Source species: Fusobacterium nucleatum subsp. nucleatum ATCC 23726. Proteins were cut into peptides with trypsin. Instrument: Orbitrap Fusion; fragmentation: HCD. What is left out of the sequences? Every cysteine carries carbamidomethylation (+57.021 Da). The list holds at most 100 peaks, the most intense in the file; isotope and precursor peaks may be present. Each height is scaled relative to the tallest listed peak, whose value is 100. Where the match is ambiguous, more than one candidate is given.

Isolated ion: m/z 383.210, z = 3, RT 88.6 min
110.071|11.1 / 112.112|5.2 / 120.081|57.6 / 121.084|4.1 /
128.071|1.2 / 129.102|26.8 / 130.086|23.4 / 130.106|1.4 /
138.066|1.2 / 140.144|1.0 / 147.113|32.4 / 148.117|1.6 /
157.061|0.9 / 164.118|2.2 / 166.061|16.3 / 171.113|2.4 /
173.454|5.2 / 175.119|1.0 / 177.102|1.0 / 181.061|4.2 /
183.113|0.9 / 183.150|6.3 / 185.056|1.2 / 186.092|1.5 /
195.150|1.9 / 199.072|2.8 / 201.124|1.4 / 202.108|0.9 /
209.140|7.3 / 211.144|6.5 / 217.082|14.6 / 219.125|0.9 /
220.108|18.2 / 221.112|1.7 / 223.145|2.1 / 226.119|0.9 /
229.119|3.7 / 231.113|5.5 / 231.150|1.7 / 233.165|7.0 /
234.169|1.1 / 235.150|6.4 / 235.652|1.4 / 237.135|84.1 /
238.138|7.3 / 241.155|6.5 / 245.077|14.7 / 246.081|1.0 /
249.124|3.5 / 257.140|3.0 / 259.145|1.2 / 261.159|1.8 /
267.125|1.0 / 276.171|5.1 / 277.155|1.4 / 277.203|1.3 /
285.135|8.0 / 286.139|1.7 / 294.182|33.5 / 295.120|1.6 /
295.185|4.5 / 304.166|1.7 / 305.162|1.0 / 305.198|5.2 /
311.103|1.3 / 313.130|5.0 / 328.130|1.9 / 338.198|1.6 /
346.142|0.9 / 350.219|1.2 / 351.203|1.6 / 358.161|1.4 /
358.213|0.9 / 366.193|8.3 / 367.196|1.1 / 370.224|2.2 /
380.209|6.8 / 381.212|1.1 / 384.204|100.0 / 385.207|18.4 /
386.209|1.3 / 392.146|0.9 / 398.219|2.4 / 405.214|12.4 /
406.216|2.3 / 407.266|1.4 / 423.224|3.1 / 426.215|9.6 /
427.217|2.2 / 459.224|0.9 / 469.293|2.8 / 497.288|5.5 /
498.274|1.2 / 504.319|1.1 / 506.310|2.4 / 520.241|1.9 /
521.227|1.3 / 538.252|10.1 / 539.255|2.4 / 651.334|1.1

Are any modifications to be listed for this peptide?
No modification to report.

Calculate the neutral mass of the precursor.
1146.608 Da, which is the difference m/z − 1.00728 multiplied by 3.

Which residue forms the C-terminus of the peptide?
Lysine (K).

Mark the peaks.
mz,ion
147.113,y1 +K
294.182,y2 +F
423.224,y3 +E
538.252,y4 +D
651.334,y5 +L
237.135,b2 +VH
497.288,b4 +FL
129.102,y1-H2O
130.086,y1-NH3
276.171,y2-H2O
277.155,y2-NH3
405.214,y3-H2O
520.241,y4-H2O
521.227,y4-NH3
219.125,b2-H2O
366.193,b3-H2O
209.140,a2
469.293,a4
201.124,int(LD-CO)
217.082,int(DE-CO)
229.119,int(LD)
233.165,int(FL-CO)
245.077,int(DE)
257.140,int(HF-CO)
261.159,int(FL)
285.135,int(HF)
358.161,int(LDE)
392.146,int(DEF)
398.219,int(HFL)
110.071,imm H
120.081,imm F
121.084,imm F M+1
130.106,y1-H2O M+1
148.117,y1 M+1
234.169,int(FL-CO) M+1
238.138,b2 M+1
246.081,int(DE) M+1
286.139,int(HF) M+1
295.185,y2 M+1
367.196,b3-H2O M+1
406.216,y3-H2O M+1
539.255,y4 M+1

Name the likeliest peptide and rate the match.
VHFLLDEFK (0.99)

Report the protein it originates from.
UDP-N-acetylmuramate--L-alanine ligase (murC, Q8RDQ2), residues 375 to 383.

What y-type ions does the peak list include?
y1, y2, y3, y4 and y5.

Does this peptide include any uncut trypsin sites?
No missed cleavages.